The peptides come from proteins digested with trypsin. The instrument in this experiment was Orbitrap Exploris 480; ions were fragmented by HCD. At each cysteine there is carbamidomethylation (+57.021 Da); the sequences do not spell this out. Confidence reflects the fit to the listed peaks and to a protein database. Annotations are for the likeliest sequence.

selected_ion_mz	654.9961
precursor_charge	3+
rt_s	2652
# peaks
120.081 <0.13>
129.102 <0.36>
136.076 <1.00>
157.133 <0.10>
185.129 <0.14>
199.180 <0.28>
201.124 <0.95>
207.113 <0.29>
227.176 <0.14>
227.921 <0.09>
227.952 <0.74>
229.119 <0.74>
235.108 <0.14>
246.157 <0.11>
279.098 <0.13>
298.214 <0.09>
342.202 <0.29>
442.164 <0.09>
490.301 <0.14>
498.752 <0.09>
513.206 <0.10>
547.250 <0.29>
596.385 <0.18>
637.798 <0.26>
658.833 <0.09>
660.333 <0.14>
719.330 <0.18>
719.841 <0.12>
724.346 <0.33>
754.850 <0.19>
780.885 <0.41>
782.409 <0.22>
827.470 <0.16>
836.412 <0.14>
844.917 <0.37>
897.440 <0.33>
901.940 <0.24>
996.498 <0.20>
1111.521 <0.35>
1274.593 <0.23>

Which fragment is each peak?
[(490.301, "y4"), (782.409, "y6 +YE"), (897.440, "y7 +D"), (996.498, "y8 +V"), (498.752, "y8^2"), (1111.521, "y9 +D"), (1274.593, "y10 +Y"), (637.798, "y10^2"), (719.330, "y11^2 +Y"), (754.850, "y12^2 +A"), (229.119, "b2 +DL"), (342.202, "b3 +L"), (129.102, "y1-H2O"), (201.124, "a2"), (157.133, "internal IA-CO"), (185.129, "internal IA"), (199.180, "internal LL-CO"), (207.113, "internal AY-CO"), (227.176, "internal LL"), (235.108, "internal AY"), (279.098, "internal YD"), (298.214, "internal LIA"), (442.164, "internal YYD"), (136.076, "imm. Y")]

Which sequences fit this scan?
DLLIAYYDVDYEKNTK
Estimated confidence: confident

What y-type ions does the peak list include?
y4, y6, y7, y8, y9, y10, y11 and y12.

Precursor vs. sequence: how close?
Theoretical m/z 654.9947; mass error +2.2 ppm.

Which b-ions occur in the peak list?
b2 and b3.